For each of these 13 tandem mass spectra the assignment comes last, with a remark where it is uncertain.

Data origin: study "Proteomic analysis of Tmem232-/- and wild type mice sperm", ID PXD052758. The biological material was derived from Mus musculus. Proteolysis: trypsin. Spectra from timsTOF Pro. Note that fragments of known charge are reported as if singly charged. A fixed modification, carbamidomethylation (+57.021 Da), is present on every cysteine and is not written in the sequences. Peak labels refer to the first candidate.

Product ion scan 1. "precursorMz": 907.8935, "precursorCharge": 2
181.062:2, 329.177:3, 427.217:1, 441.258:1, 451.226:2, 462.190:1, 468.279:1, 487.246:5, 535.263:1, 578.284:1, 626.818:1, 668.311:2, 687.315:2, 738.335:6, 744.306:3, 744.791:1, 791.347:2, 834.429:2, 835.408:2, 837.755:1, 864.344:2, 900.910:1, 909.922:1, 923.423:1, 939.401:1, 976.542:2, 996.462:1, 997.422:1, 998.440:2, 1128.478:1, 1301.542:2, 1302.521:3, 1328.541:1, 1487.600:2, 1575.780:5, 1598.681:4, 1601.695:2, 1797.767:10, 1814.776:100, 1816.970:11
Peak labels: nothing assigned
Rank 1: not identified
Neutral mass: 1813.772 Da

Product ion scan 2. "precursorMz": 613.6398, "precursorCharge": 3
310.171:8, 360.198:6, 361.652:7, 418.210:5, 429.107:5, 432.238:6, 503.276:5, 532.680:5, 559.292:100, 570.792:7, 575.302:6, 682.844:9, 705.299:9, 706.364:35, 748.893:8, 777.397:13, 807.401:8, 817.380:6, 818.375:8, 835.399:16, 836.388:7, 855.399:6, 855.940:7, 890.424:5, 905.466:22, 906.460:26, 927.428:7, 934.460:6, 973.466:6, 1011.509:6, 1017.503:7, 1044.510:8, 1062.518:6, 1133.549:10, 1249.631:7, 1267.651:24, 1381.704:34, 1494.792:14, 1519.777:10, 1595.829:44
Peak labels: nothing assigned
Rank 1: unknown
Neutral mass: 1837.898 Da

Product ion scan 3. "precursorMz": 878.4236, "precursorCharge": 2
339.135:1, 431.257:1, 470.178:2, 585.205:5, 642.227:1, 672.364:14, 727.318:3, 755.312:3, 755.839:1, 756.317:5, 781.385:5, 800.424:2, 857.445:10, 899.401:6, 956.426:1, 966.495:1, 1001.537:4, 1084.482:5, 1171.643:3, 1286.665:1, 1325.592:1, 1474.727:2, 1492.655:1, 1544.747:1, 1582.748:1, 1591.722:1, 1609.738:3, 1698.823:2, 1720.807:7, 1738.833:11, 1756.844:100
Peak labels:
- 339.135: b4+
- 431.257: y4+
- 672.364: y7+
- 727.318: b15++
- 755.839: b16++
- 781.385: y16++
- 800.424: y8+
- 857.445: y9+
- 899.401: b9+
- 956.426: b10+
- 1084.482: b11+
- 1325.592: b14+
- 1474.727: y15+
- 1492.655: b16-H2O+
- 1544.747: y16-NH3+
- 1591.722: b17-H2O+
- 1609.738: b17+
- 1698.823: y17+
Rank 1: GHSGM[Oxidation]DGLKGQP[Oxidation]GAQGVK 0.70 or something else 0.30
Neutral mass: 1754.833 Da

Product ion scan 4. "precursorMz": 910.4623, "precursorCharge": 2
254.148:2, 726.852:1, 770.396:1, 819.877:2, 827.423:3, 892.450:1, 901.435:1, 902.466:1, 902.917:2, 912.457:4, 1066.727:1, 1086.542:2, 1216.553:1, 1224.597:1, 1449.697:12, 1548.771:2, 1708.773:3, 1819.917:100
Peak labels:
- 254.148: b3-H2O+
- 770.396: y8+
- 827.423: y9+
- 1086.542: y12+
- 1449.697: y15+
- 1548.771: y16+
- 1819.917: precursor+
Rank 1: VATVPQ[Deamidated]HATSGPGPADVSK 0.70 or something else 0.30
Neutral mass: 1818.910 Da

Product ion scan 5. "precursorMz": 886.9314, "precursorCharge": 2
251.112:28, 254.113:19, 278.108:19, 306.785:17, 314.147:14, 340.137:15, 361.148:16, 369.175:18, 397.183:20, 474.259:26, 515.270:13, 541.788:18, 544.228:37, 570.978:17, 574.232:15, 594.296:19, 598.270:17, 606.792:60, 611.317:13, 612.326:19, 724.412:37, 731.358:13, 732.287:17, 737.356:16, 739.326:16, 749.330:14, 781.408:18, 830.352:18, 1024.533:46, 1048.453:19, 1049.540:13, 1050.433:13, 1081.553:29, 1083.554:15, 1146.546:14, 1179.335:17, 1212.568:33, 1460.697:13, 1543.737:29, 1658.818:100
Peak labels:
- 474.259: y4+
- 594.296: y5-NH3+
- 606.792: y10++
- 611.317: y5+
- 724.412: y6+
- 749.330: b7+
- 1024.533: y8+
- 1081.553: y9+
- 1460.697: y12+
- 1543.737: y13-H2O+
- 1658.818: y14+
Rank 1: NPTTFMGHYLHEVAR 0.99
Modifications: none | Elemental formula: C79H117N23O22S | Mass error: +1.0 ppm | Intensity explained: 43% | Backbone bonds with an ion: 8 of 14 | Neutral mass: 1771.848 Da | Peptide ends: one end was not made by the enzyme | Order not fixed by the main ion series: P2-T3, T4-F5, H8-Y9, E12-R15

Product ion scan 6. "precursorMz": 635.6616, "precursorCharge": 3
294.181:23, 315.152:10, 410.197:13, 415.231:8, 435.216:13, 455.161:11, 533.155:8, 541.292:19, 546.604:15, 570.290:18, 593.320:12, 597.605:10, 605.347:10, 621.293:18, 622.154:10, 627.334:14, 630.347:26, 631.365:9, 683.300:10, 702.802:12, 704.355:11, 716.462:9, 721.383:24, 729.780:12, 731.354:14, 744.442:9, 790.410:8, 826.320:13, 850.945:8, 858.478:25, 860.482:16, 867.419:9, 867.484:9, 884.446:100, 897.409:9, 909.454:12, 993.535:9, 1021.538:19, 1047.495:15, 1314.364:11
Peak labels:
- 294.181: y2+
- 593.320: y5+
- 630.347: b6+
- 704.355: y6-NH3+
- 721.383: y6+
- 850.945: y14++
- 858.478: b8+
- 867.419: y7-NH3+
- 884.446: y7+
- 993.535: a9+
- 1021.538: b9+
- 1047.495: y8+
Rank 1: FGIKPSIN[Deamidated]YYQLADFK 0.85 or something else 0.15
Modifications: deamidation on N8 | Elemental formula: C92H133N19O25 | Mass error: -4.7 ppm | Intensity explained: 46% | Backbone bonds with an ion: 7 of 15 | Neutral mass: 1903.963 Da | Order not fixed by the main ion series: F1-G2, I3-S6, I7-N8, L12-D14, F15-K16

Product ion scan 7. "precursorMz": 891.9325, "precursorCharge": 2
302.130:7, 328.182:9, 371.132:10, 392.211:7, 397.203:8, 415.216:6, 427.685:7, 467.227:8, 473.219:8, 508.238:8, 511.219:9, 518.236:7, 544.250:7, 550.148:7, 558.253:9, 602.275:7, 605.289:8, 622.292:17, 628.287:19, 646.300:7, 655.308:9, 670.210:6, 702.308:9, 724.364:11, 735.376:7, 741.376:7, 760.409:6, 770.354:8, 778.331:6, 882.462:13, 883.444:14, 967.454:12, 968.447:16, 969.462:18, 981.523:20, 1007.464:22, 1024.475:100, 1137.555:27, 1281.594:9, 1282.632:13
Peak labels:
- 302.130: internal VDS
- 328.182: b3+
- 397.203: b4-H2O+
- 415.216: b4+
- 508.238: y4+
- 628.287: b7-H2O+
- 646.300: b7+
- 655.308: y5+
- 741.376: b8-H2O+
- 967.454: y8+
- 1007.464: y9-NH3+
- 1024.475: y9+
- 1137.555: y10+
- 1281.594: y12+
Rank 1: LVDSSGSIGPTNFETMK 0.99
Modifications: none | Elemental formula: C76H123N19O28S | Mass error: -0.1 ppm | Intensity explained: 49% | Backbone bonds with an ion: 8 of 16 | Neutral mass: 1781.850 Da | Peptide ends: one end was not made by the enzyme | Order not fixed by the main ion series: L1-D3, G6-S7, P10-N12, E14-K17

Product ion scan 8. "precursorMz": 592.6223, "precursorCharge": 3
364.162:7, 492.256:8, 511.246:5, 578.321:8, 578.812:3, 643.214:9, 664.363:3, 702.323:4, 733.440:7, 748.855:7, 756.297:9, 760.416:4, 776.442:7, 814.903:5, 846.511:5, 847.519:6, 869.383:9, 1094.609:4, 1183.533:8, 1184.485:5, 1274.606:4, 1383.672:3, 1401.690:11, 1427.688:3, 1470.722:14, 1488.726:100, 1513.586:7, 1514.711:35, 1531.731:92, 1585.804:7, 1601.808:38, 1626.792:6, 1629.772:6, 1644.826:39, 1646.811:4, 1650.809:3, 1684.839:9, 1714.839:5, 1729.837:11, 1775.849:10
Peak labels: nothing assigned
Rank 1: no confident match
Neutral mass: 1774.845 Da

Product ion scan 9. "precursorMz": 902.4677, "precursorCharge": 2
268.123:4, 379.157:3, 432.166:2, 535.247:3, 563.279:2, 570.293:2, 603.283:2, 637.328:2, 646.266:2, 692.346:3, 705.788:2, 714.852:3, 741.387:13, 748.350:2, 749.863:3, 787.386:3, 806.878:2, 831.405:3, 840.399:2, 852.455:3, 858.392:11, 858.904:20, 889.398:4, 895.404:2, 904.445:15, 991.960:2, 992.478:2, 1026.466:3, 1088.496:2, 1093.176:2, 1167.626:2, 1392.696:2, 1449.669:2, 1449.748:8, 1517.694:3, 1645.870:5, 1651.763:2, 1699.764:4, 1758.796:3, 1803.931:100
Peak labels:
- 637.328: b7+
- 741.387: y7+
- 749.863: b17-H2O++
- 852.455: y8-NH3+
- 1167.626: y12+
- 1392.696: y14+
- 1449.748: y15+
- 1645.870: y17+
- 1803.931: precursor+
Rank 1: TGPVGPQGPSGKP[Oxidation]GPEGLR 0.30 or something else 0.70
Neutral mass: 1802.921 Da

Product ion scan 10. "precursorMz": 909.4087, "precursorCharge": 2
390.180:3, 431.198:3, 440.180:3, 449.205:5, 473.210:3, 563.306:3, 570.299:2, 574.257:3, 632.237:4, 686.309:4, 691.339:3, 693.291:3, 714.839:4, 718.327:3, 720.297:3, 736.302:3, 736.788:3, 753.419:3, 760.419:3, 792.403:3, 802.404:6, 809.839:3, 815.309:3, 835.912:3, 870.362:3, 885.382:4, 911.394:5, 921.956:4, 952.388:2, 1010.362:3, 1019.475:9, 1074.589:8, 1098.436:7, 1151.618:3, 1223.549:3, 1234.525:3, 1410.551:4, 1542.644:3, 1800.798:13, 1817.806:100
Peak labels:
- 431.198: b4-H2O+
- 449.205: b4+
- 1098.436: b9+
- 1410.551: b12-NH3+
- 1817.806: precursor+
Rank 1: TEFAFTTYDNQSIMK + a sodium ion in place of a proton (+21.982 Da) (site open) 0.40 or something else 0.60
Neutral mass: 1816.803 Da

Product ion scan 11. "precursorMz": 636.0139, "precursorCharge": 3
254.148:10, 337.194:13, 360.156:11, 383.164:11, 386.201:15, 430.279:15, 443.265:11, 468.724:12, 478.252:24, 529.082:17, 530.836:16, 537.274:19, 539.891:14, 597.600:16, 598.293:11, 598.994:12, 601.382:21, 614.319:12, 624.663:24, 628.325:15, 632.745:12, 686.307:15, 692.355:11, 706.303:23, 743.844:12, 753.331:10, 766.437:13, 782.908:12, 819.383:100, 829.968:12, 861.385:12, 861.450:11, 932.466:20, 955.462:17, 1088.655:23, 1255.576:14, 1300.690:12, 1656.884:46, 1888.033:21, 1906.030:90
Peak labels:
- 706.303: y6+
- 819.383: y7+
- 932.466: y8+
- 1300.690: y12+
- 1906.030: precursor+
Rank 1: LHGGLKPLASLLNNTDN[Deamidated]K 0.25 or LHGGLKPLASLLNN[Deamidated]TDNK 0.15 or LHGGLKPLASLLN[Deamidated]NTDNK 0.15 or something else 0.45
Neutral mass: 1905.020 Da

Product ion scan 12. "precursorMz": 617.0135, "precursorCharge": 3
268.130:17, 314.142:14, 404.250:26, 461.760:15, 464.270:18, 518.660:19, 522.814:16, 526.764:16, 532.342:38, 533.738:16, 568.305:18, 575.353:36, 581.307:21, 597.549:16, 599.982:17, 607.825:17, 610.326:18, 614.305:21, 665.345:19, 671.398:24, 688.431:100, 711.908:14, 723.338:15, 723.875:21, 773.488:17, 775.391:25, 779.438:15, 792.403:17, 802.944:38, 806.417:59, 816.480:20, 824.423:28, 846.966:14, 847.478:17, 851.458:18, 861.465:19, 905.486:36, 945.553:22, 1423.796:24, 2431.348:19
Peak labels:
- 404.250: y4+
- 464.270: y8-NH3++
- 575.353: y5+
- 581.307: b10++
- 688.431: y6+
- 711.908: y12++
- 802.944: y14-NH3++
- 806.417: b7+
- 905.486: b8+
Rank 1: LNQAHLEVQQLK[Carbamyl]ASVK 0.40 or something else 0.60
Neutral mass: 1848.019 Da

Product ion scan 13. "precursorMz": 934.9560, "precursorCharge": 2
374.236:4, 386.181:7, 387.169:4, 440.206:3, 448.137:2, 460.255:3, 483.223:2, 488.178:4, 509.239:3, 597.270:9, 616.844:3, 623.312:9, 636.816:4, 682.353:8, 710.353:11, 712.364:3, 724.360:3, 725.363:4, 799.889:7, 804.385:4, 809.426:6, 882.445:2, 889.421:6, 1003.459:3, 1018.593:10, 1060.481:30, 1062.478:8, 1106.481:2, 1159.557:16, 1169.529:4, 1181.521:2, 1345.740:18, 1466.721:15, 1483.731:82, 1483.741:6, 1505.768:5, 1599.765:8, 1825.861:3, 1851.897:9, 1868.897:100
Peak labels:
- 386.181: b3+
- 460.255: y4+
- 483.223: b4+
- 597.270: b5+
- 623.312: y5+
- 636.816: y11++
- 710.353: b6+
- 799.889: y14++
- 809.426: b7+
- 889.421: y7+
- 1003.459: y8+
- 1060.481: y9+
- 1159.557: y10+
- 1466.721: y13-NH3+
- 1483.731: y13+
- 1868.897: precursor+
Rank 1: [Delta:H(2)C(2)]-IMDPNIVGNEHYDVAR 0.90
Modifications: an acetaldehyde adduct on the N-terminus | Mass error: +4.7 ppm | Intensity explained: 72% | Backbone bonds with an ion: 10 of 15 | Neutral mass: 1867.897 Da | Order not fixed by the main ion series: I1-M2, E10-H11, D13-R16